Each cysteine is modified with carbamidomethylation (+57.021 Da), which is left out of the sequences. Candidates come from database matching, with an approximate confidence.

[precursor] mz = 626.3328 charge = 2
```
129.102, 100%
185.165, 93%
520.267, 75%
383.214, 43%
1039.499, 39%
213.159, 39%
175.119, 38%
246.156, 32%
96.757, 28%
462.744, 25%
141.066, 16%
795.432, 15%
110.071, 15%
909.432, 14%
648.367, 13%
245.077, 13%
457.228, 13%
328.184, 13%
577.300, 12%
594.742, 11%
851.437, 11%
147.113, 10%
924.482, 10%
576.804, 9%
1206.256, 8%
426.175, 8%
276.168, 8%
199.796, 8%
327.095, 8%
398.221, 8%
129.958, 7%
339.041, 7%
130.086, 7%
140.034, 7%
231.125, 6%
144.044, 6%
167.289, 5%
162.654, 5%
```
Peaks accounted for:
- 175.119: y1
- 246.156: y2
- 383.214: y3
- 520.267: y4
- 648.367: y5
- 795.432: y6
- 398.221: y6++
- 924.482: y7
- 462.744: y7++
- 1039.499: y8
- 576.804: y9++
- 213.159: b2
- 328.184: b3
- 457.228: b4
- 851.437: b7-H2O
- 185.165: a2
- 245.077: internal-DE
- 276.168: internal-FK
- 110.071: imm. H
Peptide candidates: {"VIDEFKHHAR": "very high"}
Elemental formula: C56H86N18O15
Calculated mass: 1250.6520 Da
Explained intensity: 65%
Backbone bonds with an ion: 9 of 9
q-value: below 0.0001

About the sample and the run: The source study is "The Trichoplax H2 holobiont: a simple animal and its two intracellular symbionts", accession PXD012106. Source species: Trichoplax sp. H2. Digestion: trypsin. Mass spectrometer: Q Exactive. Fragmentation method: HCD.